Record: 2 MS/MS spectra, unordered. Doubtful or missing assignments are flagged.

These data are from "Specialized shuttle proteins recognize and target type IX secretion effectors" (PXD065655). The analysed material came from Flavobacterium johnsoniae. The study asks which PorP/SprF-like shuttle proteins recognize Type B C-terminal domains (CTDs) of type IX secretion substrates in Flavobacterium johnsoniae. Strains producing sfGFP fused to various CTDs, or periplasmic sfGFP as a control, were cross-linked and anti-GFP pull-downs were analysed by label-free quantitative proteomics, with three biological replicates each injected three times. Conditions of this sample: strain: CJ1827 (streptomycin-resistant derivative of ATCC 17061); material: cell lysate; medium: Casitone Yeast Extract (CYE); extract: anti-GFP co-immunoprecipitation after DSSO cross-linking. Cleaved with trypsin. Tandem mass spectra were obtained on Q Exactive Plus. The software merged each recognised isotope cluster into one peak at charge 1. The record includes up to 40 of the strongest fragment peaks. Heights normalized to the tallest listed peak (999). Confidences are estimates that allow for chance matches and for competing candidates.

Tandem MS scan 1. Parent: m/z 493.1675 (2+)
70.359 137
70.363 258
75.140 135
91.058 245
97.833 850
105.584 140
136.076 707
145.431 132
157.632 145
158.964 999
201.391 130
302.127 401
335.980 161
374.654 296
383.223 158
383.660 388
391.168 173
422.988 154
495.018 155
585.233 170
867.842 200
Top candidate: no reliable match

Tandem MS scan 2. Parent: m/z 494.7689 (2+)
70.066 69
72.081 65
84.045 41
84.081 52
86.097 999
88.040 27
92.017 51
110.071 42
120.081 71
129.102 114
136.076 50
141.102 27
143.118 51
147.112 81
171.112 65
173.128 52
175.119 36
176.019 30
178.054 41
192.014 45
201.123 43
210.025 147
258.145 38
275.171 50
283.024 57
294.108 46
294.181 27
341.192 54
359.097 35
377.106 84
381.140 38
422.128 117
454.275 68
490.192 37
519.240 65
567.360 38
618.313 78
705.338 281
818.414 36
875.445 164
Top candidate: LGISVDEQK
Confidence in the match: firm, 99%
Modifications: none
Explained peaks: immonium V (72.081), immonium E-18 (84.045), immonium K-17 (84.081), immonium L/I (86.097), immonium D (88.040), y1-18 (129.102), a2 (143.118), y1 (147.112), b2 (171.112), int(IS-28) (173.128), int(IS) (201.123), y2-17 (258.145), y2 (275.171), y4 (519.240), y5 (618.313), y6 (705.338), y8 (875.445)